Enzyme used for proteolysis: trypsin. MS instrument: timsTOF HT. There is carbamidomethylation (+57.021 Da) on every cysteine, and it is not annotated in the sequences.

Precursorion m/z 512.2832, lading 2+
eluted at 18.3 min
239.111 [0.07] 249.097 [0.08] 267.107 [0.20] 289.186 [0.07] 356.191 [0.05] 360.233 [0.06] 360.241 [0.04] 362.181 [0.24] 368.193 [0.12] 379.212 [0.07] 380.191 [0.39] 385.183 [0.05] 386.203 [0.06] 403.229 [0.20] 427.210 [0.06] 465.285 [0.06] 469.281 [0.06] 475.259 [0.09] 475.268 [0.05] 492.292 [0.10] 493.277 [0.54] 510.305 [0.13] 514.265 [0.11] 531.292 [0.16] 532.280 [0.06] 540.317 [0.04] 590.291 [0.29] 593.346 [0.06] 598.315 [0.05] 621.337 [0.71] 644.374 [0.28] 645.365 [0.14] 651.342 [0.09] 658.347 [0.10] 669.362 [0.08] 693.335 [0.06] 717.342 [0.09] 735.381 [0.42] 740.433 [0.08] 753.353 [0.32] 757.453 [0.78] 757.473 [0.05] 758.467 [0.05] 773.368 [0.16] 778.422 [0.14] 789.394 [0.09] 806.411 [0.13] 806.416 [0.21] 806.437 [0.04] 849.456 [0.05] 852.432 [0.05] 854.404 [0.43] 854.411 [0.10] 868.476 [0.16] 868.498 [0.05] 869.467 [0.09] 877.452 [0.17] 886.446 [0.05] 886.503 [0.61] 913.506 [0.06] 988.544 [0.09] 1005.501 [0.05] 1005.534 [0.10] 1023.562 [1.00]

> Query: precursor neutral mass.
It is 1022.552 Da, since (m/z − 1.00728) × 2 gives that value.

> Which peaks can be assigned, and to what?
239.111 -> a2, 249.097 -> b2-H2O, 267.107 -> b2, 289.186 -> y3, 356.191 -> internal IQN, 362.181 -> b3-H2O, 368.193 -> b6(2+), 380.191 -> b3, 385.183 -> internal QNAA, 386.203 -> y4-NH3, 403.229 -> y4, 465.285 -> a4, 469.281 -> internal IIQN, 475.268 -> b4-H2O, 493.277 -> b4, 514.265 -> y5-NH3, 531.292 -> y5, 621.337 -> b5, 644.374 -> y6, 735.381 -> b6, 740.433 -> y7-NH3, 757.453 -> y7, 778.422 -> a7, 789.394 -> b7-NH3, 806.416 -> b7, 849.456 -> a8, 869.467 -> y8-NH3, 877.452 -> b8, 886.503 -> y8, 1023.562 -> precursor

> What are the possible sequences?
HQ[Deamidated]IIQNAAK
Match confidence: high, 99%